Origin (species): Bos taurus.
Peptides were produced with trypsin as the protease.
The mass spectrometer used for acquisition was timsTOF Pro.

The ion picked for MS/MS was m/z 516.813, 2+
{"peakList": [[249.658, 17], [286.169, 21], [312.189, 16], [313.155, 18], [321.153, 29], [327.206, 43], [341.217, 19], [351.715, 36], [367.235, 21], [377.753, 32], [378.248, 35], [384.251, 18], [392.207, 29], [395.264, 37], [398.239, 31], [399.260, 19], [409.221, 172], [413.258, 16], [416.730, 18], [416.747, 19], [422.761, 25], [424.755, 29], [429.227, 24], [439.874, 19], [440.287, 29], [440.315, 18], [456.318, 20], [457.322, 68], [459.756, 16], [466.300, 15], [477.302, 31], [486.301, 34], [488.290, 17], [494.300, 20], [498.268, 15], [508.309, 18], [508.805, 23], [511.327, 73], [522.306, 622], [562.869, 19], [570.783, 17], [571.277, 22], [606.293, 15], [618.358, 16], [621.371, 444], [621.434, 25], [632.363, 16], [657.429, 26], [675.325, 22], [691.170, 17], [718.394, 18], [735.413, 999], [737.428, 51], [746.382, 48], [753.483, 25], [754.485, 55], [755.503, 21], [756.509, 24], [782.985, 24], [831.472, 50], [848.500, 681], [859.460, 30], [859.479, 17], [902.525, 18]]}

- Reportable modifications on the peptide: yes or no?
  Modifications to report: none.

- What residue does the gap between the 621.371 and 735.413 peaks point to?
  Between the peaks lies a gap of 114.042, matching asparagine (N), for which the residue mass is 114.043.

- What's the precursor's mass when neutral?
  1031.611 Da, i.e. (m/z − 1.00728) × 2.

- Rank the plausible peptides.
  {"AIINVLAYR": "almost certain, 99%"}

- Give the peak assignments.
  321.153 y2-NH3 | 327.206 internal INV | 341.217 internal IIN | 398.239 internal NVLA | 409.221 y3 | 424.755 y7++ | 440.287 internal IINV | 494.300 b5-NH3 | 508.309 precursor-NH3++ | 511.327 b5 | 522.306 y4 | 621.371 y5 | 718.394 y6-NH3 | 735.413 y6 | 831.472 y7-NH3 | 848.500 y7